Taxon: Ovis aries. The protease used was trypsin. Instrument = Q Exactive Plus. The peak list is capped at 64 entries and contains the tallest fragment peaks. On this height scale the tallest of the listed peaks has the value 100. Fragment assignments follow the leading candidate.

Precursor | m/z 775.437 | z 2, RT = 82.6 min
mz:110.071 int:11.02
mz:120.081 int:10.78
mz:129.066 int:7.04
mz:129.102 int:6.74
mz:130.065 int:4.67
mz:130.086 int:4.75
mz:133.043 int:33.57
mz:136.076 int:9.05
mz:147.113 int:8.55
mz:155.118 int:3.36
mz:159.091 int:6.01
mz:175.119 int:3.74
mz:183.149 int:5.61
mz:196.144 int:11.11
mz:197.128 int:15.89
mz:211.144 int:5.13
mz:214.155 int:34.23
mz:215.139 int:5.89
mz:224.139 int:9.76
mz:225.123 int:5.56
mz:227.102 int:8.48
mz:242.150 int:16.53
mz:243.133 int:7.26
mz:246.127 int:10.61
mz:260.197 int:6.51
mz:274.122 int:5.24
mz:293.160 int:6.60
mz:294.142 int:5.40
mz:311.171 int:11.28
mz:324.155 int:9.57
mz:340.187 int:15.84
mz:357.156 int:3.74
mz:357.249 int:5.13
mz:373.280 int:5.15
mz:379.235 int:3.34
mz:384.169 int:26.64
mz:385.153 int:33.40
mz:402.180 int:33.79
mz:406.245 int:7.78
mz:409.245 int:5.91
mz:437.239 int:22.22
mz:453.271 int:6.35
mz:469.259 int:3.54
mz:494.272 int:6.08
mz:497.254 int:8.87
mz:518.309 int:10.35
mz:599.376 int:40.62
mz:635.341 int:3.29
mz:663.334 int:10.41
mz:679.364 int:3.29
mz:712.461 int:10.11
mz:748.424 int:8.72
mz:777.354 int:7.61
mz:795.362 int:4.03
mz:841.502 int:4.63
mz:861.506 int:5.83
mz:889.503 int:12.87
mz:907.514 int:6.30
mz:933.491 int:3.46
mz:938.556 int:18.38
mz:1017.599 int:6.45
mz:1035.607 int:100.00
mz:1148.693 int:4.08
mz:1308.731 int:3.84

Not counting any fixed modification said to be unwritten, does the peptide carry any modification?
Yes. Mods: carbamidomethylation on C3.

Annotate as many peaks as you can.
129.10: y(1)-H2O, 130.09: y(1)-NH3, 133.04: imm(C(cam)), 147.11: y(1), 183.15: int IP-CO, 211.14: int IP, 214.16: a(2), 215.14: int EL-CO, 224.14: b(2)-H2O, 225.12: b(2)-NH3, 227.10: int PE, 242.15: b(2), 243.13: int EL, 246.13: int IC[Carbamidomethyl]-CO, 260.20: y(2), 274.12: int IC[Carbamidomethyl], 324.16: int PPE, 340.19: int PEL, 373.28: y(3), 384.17: b(3)-H2O, 385.15: b(3)-NH3, 402.18: b(3), 437.24: int IPPE, 453.27: int LPEL, 497.25: b(4)-H2O, 518.31: y(9) 2+, 599.38: y(5), 663.33: int PPELPE, 679.36: int PELPEL, 712.46: y(6), 841.50: y(7), 933.49: b(8)-H2O, 938.56: y(8), 1017.60: y(9)-H2O, 1035.61: y(9), 1148.69: y(10), 1308.73: y(11)

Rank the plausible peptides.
{"QIC[Carbamidomethyl]IPPELPELLK": "99%"}

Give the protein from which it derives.
Coiled-coil domain-containing protein 14 (JEQ12_001430, A0A836D8K0), residues 7 to 19.

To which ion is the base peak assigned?
m/z: 1035.607 | Ion: y(9) | Description: the last 9 residues (PPELPELLK), charge 1+